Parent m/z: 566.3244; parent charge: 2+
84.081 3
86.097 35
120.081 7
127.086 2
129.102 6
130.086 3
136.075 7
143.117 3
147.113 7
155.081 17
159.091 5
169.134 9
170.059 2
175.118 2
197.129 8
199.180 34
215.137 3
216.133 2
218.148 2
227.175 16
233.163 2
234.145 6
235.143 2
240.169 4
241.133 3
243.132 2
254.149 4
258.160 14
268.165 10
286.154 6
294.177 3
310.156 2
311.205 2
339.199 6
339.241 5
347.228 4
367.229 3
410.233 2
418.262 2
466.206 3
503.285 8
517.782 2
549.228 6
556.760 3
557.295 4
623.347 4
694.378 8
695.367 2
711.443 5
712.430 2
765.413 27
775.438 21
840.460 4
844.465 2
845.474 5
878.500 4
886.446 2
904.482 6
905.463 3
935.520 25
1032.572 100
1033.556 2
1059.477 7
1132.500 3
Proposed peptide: VPGIAAFELSK
Estimated confidence: confident, 99%
Modified residues: none
Elemental formula: C53H86N12O15
Calculated monoisotopic mass: 1130.6336 Da
Mass error: +0.6 ppm
Order not shown by the fragments: A6-E8
Peak identities: 147.113 is y(1); 234.145 is y(2); 347.228 is y(3); 694.378 is y(6); 765.413 is y(7); 878.500 is y(8); 935.520 is y(9); 1032.572 is y(10); 197.129 is b(2); 254.149 is b(3); 129.102 is y(1)-H2O; 130.086 is y(1)-NH3; 216.133 is y(2)-H2O; 169.134 is a(2); 127.086 is internal-PG-CO; 155.081 is internal-PG; 215.137 is internal-EL-CO; 243.132 is internal-EL; 268.165 is internal-PGI; 84.081 is imm. K-NH3; 86.097 is imm. L/I; 120.081 is imm. F

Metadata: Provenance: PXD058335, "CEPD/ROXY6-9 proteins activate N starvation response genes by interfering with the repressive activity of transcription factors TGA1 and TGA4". Sample source (organism): Arabidopsis thaliana. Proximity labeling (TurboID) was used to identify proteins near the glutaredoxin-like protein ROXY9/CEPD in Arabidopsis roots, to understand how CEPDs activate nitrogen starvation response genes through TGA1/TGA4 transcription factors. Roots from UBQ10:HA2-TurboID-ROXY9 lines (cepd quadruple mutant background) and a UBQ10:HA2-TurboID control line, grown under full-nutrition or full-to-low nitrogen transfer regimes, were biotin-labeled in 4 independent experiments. Conditions of this sample: strain: Col-0; material: root; treatment: biotin 150 µM, 1 h; extract: streptavidin pull-down of biotinylated proteins. Peptides were generated by digestion with trypsin. Instrument = Q Exactive HF. Fragment m/z values are singly charged equivalents where a charge could be assigned, and as recorded otherwise.